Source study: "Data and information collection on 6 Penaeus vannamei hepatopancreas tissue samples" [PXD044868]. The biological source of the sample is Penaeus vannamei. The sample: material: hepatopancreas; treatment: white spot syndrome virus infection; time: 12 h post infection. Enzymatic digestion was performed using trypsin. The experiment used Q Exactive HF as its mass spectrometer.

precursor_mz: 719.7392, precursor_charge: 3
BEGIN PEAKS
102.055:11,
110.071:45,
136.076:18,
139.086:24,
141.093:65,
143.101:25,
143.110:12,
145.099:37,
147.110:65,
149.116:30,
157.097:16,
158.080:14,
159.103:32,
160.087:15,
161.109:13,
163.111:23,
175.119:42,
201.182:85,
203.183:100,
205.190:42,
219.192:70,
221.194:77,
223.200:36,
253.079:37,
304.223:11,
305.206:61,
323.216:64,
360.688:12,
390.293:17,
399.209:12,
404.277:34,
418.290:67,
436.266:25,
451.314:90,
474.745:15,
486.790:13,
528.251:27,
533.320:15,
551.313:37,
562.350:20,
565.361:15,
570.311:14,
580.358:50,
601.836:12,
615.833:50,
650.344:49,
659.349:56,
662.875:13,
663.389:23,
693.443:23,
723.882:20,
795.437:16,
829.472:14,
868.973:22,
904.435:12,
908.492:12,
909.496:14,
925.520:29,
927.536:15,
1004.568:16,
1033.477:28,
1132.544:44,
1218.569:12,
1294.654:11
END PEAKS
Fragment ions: 451.314 [y1+], 580.358 [y2+], 693.443 [y3+], 927.536 [y5+], 436.266 [b5++], 486.790 [b6++], 551.313 [b7++], 615.833 [b8++], 659.349 [b9++], 562.350 [y2-H2O+], 650.344 [b9-H2O++], 723.882 [b10-H2O++], 102.055 [Imm-E]
Leading candidate: [+304.2054]-RLPAETEESFIEK[+304.2054] (confidence 99%)
Modified residues: an iTRAQ 8-plex tag on the N-terminus and an iTRAQ 8-plex tag on K13
Calculated mass: 2156.1939 Da
Neutral mass: 2156.196 Da
Order not shown by the fragments: R1-E5